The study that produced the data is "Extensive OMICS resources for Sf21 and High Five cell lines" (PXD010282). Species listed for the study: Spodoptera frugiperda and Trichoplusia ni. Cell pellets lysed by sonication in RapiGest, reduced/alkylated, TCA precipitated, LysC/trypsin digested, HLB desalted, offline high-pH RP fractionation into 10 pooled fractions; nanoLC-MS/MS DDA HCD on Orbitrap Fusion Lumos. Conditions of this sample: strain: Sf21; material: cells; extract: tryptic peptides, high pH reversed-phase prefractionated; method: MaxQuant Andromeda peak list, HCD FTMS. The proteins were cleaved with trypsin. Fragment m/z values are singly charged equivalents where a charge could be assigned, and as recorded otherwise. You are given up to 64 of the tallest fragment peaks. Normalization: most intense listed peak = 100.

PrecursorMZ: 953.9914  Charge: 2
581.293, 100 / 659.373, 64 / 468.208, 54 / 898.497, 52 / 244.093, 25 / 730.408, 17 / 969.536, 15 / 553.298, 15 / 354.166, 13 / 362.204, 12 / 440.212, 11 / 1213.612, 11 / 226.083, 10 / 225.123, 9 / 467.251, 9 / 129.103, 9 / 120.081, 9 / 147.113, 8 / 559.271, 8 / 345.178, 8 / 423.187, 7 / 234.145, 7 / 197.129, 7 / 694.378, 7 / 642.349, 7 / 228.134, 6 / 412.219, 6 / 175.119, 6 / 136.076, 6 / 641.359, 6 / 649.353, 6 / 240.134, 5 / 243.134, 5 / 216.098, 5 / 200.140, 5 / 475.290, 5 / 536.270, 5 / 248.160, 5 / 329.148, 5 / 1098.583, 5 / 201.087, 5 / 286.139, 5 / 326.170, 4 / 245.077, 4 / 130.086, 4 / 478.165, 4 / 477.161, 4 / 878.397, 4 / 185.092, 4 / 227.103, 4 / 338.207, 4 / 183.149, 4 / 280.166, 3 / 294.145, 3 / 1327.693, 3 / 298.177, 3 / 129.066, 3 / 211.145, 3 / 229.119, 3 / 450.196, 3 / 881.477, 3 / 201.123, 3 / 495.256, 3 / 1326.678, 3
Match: (-17.03)-QLENLLDEAPAAPSLNTK
Posterior probability: 99%
Molecular formula: C83H135N21O30
Precursor mass error: -0.1 ppm
Explained intensity: 84%
Backbone bonds with an ion: 14 of 17
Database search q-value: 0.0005
Order taken from the database: Q1-L2, P10-A11, P13-S14
Labelled peaks:
y1-H2O	129.103
y1-NH3	130.086
y1	147.113
int. PS	185.092
a2	197.129
int. NL-CO	200.140
int. EA	201.087
int. SL	201.123
int. NT	216.098
b2	225.123
int. EN-H2O	226.083
int. NL	228.134
int. LD	229.119
int. APA	240.134
int. LE	243.134
int. EN	244.093
int. DE	245.077
y2	248.160
int. PSL-H2O	280.166
int. PSL	298.177
a3	326.170
y3-NH3	345.178
b3	354.166
y3	362.204
int. PSLN	412.219
a4	440.212
b4-H2O	450.196
b4	468.208
y4	475.290
a5	553.298
b5	581.293
y6-H2O	641.359
y6-NH3	642.349
y6	659.373
b6	694.378
y7	730.408
y9-NH3	881.477
y9	898.497
y10	969.536
y11	1098.583
y12	1213.612
y13	1326.678
y13 iso1	1327.693